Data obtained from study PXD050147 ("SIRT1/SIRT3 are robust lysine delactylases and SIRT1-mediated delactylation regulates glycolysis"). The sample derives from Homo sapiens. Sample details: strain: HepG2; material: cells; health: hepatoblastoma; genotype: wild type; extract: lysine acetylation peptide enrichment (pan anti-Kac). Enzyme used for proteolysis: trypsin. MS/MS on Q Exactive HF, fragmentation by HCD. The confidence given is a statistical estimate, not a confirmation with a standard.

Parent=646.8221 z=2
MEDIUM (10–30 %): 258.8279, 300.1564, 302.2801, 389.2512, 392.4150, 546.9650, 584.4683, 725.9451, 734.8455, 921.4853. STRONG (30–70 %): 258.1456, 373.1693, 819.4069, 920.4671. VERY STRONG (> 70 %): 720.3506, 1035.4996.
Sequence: SK[Acetyl]DTVSEDTIR [firm]
Formula: C52H89N15O23
Calculated mass: 1291.6256 Da
Mass error: +3.1 ppm
Intensity explained: 67%
Bonds covered: 5 of 10
Protein match: Ribosome-recycling factor, mitochondrial (MRRF, Q96E11)
Residues: 222-232
Taxon: Homo sapiens
Measured neutral mass: 1291.630 Da
Stretches of unproven order: S1-K2, S6-D8, T9-R11
Peak identities:
m/z 1035.4996: y9+
m/z 720.3506: y6+
m/z 920.4671: y8+
m/z 258.1456: b2+
m/z 373.1693: b3+
m/z 819.4069: y7+
m/z 389.2512: y3+